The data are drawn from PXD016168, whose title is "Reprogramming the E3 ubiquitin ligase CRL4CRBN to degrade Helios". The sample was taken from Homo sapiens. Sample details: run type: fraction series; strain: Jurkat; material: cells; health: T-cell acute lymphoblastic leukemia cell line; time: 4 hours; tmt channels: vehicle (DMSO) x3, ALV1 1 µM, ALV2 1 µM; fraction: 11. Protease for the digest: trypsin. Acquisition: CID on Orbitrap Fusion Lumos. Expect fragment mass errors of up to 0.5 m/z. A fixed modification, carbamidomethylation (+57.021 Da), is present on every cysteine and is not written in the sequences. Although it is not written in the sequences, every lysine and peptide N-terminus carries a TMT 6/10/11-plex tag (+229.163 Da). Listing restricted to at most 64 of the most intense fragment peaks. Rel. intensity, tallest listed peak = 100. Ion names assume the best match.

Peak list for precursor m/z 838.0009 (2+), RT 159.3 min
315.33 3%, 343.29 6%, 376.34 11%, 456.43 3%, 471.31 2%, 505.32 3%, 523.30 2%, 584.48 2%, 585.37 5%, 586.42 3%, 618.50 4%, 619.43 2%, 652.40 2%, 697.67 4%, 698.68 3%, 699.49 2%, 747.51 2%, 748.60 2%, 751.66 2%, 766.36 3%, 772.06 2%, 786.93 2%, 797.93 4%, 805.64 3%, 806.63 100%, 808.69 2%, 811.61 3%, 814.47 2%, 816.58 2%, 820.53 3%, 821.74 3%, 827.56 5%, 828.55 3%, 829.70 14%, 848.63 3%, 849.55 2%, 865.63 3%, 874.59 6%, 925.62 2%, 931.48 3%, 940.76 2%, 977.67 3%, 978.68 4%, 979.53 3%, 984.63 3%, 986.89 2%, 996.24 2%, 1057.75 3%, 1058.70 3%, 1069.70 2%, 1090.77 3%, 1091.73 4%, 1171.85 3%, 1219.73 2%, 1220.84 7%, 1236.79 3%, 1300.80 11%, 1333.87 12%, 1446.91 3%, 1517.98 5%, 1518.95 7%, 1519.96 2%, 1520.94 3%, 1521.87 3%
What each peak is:
mz,ion
376.34,y1
505.32,y2
618.50,y3
747.51,y4
848.63,y5
977.67,y6
1090.77,y7
1219.73,y8
343.29,b1
456.43,b2
585.37,b3
827.56,b5
1057.75,b7
315.33,a1
619.43,y3 13C
828.55,b5 13C
849.55,y5 13C
1058.70,b7 13C
What it could be: {"IIELETEIEK": "99%"}
Mass error: +0.9 ppm; Cleavages seen: 9 of 9; Source protein: Centrosomal P4.1-associated protein (CPAP, Q9HC77); Organism: Homo sapiens